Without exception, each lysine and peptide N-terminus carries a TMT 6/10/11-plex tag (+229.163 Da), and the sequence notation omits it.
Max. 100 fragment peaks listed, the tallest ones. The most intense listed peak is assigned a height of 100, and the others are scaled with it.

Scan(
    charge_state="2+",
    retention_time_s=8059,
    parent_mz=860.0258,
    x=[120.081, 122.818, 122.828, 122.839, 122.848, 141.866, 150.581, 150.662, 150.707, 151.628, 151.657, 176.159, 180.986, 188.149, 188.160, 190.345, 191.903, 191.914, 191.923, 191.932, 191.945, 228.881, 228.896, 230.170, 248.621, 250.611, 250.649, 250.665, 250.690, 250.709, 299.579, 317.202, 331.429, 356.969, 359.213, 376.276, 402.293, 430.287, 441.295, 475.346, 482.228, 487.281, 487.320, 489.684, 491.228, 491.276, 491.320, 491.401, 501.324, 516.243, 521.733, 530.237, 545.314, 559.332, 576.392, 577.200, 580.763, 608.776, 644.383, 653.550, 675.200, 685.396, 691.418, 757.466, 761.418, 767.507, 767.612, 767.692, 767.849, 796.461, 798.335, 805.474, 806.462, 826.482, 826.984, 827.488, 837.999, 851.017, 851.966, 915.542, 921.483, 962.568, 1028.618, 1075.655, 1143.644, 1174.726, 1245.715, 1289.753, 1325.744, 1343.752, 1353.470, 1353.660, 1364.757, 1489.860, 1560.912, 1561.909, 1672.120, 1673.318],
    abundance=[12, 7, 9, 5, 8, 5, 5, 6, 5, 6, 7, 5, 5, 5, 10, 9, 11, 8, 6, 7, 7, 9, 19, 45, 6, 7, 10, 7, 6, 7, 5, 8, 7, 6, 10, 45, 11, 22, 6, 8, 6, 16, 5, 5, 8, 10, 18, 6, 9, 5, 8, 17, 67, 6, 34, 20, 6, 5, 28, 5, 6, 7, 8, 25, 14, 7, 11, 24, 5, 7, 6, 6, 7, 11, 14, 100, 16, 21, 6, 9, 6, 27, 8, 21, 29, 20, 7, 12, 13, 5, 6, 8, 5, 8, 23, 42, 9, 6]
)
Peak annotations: 376.276 = y1+ +K | 475.346 = y2+ +V | 576.392 = y3+ +T | 691.418 = y4+ +D | 962.568 = y7+ +TGL | 1075.655 = y8+ +L | 1174.726 = y9+ +V | 1289.753 = y10+ +D | 317.202 = b1+ +S | 430.287 = b2+ +I | 545.314 = b3+ +D | 644.383 = b4+ +V | 757.466 = b5+ +L | 915.542 = b7+ +TG | 1028.618 = b8+ +L | 1143.644 = b9+ +D | 1343.752 = b11+ +TV | 1325.744 = b11-H2O+ | 402.293 = a2+ | 851.017 = p-H2O++ | 230.170 = tag ion
Top candidate: SIDVLTGLDTVK
Confidence in the match: 99%
Modifications: only the fixed ones; Chemical formula: C71[13C]8H137N15[15N]2O24; Mass error: +8.1 ppm; Share of listed intensity explained: 38%; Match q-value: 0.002; Protein's organism: Lacticaseibacillus rhamnosus; Observed mass: 1718.037 Da; Residues whose order the peaks leave open: T6-G7

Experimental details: organism=Lacticaseibacillus rhamnosus. Protease for the digest: trypsin. Ions fragmented via HCD.